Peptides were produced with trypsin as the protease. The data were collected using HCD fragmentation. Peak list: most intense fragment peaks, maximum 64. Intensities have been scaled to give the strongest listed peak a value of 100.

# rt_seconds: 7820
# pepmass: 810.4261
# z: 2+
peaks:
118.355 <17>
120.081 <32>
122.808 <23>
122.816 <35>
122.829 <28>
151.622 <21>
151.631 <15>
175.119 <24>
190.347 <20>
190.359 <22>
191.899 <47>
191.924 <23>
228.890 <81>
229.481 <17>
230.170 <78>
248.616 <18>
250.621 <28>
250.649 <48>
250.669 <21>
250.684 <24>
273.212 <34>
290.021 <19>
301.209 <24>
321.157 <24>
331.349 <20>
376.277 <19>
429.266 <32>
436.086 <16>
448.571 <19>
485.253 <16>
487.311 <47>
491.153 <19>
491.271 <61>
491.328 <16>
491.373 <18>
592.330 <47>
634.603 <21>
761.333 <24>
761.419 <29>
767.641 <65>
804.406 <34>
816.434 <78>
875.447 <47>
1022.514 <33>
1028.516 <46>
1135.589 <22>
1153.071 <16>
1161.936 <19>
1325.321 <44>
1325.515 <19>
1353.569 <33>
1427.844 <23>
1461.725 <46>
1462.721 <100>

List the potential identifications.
{"(tmt)-AQYPDAFLFYR": "secure, 99%"}

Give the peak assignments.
{"816.43": "y6", "230.17": "cleaved tag", "592.33": "b3", "875.45": "b6", "1028.52": "y8", "273.21": "a1", "804.41": "b5", "1022.51": "b7", "120.08": "immonium F", "429.27": "b2", "301.21": "b1", "175.12": "y1", "321.16": "y2-NH3", "1135.59": "b8", "485.25": "y3"}

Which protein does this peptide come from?
DNA mismatch repair protein MutS (mutS_2, A0A6N2Y3S4), residues 22 to 32 (shared; other genes: 1).

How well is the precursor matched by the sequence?
The m/z calculates to 810.4246, so the error is +1.8 ppm.

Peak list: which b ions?
b1, b2, b3, b5, b6, b7 and b8.